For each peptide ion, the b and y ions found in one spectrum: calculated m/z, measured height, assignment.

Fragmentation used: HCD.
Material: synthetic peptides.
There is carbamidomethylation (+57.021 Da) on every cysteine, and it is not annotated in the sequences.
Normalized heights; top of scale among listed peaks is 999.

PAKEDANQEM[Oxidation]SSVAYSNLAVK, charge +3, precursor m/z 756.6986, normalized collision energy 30
147.113 <223> = y1
159.113 <63> = y3(2+)
246.181 <77> = y2
317.218 <126> = y3
427.704 <71> = b8(2+)
492.225 <132> = b9(2+)
565.743 <124> = b10(2+)
631.377 <289> = y6
726.342 <199> = b7
794.441 <483> = y7
854.400 <362> = b8
865.478 <999> = y8
964.546 <262> = y9
983.443 <238> = b9
1051.578 <256> = y10
1138.610 <186> = y11

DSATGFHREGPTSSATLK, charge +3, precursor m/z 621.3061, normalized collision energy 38
147.113 <999> = y1
203.066 <637> = b2
260.197 <542> = y2
274.103 <137> = b3
361.245 <276> = y3
375.151 <83> = b4
402.727 <32> = y8(2+)
432.173 <31> = b5
432.282 <109> = y4
501.225 <44> = b9(2+)
519.314 <87> = y5
529.736 <47> = b10(2+)
573.809 <158> = y11(2+)
628.786 <71> = b12(2+)
642.339 <460> = y12(2+)
707.393 <67> = y7
715.873 <144> = y13(2+)
744.384 <674> = y14(2+)
794.908 <566> = y15(2+)
801.861 <63> = b16(2+)
804.446 <104> = y8
830.426 <200> = y16(2+)
861.468 <117> = y9
873.942 <38> = y17(2+)
990.510 <79> = y10
1058.465 <52> = b10
1146.611 <36> = y11
1283.670 <31> = y12

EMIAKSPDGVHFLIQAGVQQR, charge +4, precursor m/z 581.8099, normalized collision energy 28
175.119 <104> = y1
216.122 <57> = y3(2+)
261.090 <141> = b2
265.656 <79> = y4(2+)
303.178 <201> = y2
329.685 <101> = y6(2+)
374.174 <61> = b3
393.714 <32> = y7(2+)
431.236 <996> = y3
445.212 <38> = b4
450.257 <21> = y8(2+)
475.911 <21> = b13(3+)
530.305 <359> = y4
555.634 <19> = y15(3+)
556.292 <199> = b15(3+)
573.307 <78> = b5
579.971 <23> = b16(3+)
587.326 <999> = y5
627.343 <23> = y17(3+)
656.821 <171> = b12(2+)
658.363 <851> = y6
688.716 <79> = y19(3+)
713.363 <457> = b13(2+)
717.374 <40> = b20(3+)
726.907 <31> = y13(2+)
769.905 <531> = b14(2+)
786.422 <129> = y7
832.947 <37> = y15(2+)
833.935 <237> = b15(2+)
869.453 <41> = b16(2+)
897.964 <183> = b17(2+)

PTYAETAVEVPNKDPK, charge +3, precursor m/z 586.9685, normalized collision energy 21
147.113 <17> = y1
199.108 <72> = b2
244.166 <844> = y2
349.695 <18> = y6(2+)
362.171 <13> = b3
399.229 <26> = y7(2+)
433.208 <17> = b4
463.751 <6> = y8(2+)
513.285 <4> = y9(2+)
562.251 <20> = b5
599.327 <12> = y11(2+)
601.330 <3> = y5
663.298 <11> = b6
663.849 <15> = y12(2+)
698.383 <59> = y6
699.367 <49> = y13(2+)
734.336 <21> = b7
758.370 <999> = b14(2+)
780.899 <159> = y14(2+)
797.452 <8> = y7
831.423 <73> = y15(2+)
833.404 <17> = b8
926.494 <11> = y8
962.447 <33> = b9
1061.515 <27> = b10

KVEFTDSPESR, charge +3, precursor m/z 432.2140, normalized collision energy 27
175.119 <41> = y1
228.171 <28> = b2
244.627 <844> = y4(2+)
262.151 <314> = y2
288.143 <119> = y5(2+)
303.168 <14> = b5(2+)
357.213 <128> = b3
360.682 <4> = b6(2+)
391.194 <391> = y3
404.198 <15> = b7(2+)
488.246 <999> = y4
504.282 <177> = b4
575.278 <234> = y5
605.329 <77> = b5
690.305 <120> = y6
720.356 <398> = b6
791.353 <11> = y7
807.388 <71> = b7